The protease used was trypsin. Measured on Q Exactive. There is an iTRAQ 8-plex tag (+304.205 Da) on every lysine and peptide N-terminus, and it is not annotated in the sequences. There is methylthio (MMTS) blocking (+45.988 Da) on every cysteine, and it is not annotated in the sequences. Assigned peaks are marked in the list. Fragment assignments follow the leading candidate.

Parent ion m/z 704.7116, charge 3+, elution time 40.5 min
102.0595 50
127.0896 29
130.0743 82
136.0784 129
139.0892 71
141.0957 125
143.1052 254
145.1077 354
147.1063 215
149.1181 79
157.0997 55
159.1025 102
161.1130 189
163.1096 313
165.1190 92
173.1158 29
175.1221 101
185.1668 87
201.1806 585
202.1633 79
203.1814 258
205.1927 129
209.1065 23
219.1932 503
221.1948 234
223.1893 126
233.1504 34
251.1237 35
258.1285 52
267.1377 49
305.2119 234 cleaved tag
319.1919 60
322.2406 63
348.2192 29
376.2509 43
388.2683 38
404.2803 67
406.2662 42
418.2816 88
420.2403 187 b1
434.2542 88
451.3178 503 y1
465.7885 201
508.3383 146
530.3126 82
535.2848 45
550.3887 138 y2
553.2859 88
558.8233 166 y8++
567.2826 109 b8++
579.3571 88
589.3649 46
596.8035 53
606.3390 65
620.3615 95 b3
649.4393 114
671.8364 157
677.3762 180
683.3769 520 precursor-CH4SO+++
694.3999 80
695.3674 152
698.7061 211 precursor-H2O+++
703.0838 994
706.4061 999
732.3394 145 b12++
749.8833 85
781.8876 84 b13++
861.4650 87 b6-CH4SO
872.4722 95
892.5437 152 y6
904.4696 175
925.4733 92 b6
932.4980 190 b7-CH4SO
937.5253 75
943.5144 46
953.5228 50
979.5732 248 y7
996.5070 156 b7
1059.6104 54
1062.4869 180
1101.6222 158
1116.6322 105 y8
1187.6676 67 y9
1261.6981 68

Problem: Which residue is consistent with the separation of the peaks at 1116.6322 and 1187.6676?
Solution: Gap 71.0354: alanine (A), residue mass 71.0371.

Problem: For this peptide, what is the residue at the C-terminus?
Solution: Lysine, symbol K.

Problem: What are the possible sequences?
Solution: DSLSM[Oxidation]AAHSGGEVVK
Confidence: near certain, 99%

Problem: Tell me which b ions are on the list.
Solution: b1, b3, b6, b7, b8, b12 and b13.

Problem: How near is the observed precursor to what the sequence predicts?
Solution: Since the calculated m/z is 704.7120, the error works out to -0.6 ppm.